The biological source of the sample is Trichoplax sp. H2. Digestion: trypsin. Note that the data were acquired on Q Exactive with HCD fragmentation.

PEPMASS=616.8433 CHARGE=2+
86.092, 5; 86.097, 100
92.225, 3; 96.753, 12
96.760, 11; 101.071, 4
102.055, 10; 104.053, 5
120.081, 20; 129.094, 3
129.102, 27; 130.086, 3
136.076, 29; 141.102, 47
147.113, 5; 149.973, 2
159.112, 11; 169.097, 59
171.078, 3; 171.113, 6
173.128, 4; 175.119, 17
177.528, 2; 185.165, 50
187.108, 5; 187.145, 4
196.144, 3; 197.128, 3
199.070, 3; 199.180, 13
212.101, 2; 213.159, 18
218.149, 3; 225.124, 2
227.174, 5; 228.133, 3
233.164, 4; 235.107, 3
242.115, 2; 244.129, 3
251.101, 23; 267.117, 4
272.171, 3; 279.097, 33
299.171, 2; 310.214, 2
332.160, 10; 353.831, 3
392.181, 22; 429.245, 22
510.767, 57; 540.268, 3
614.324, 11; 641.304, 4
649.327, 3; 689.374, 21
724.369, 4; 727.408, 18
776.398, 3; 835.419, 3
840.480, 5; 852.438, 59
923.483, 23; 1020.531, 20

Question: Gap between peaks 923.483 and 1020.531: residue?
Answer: The gap amounts to 97.048; the matching residue is proline (P) at residue mass 97.053.

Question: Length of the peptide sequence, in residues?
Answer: A total of 11 residues.

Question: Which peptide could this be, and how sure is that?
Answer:
  LVPAYAC[Carbamidomethyl]AVLR (98%)

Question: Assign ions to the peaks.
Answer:
imm L/I	86.097
imm Y	136.076
internal-PA-CO	141.102
internal-PA	169.097
internal-AV	171.113
y(1)	175.119
a(2)	185.165
internal-VP	197.128
b(2)	213.159
internal-AY	235.107
b(3)	310.214
internal-PAY	332.160
y(9)++	510.767
y(6)	689.374
y(7)-NH3	835.419
y(7)	852.438
y(8)	923.483
y(9)	1020.531

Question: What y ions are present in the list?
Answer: y1, y6, y7, y8 and y9.

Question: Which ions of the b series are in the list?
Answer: b2 and b3.

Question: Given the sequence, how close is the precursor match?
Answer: Calculated m/z 616.8446 implies an error of -2.2 ppm.

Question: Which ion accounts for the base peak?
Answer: At m/z 86.097 the ion is imm L/I, which denotes the immonium ion of leucine or isoleucine.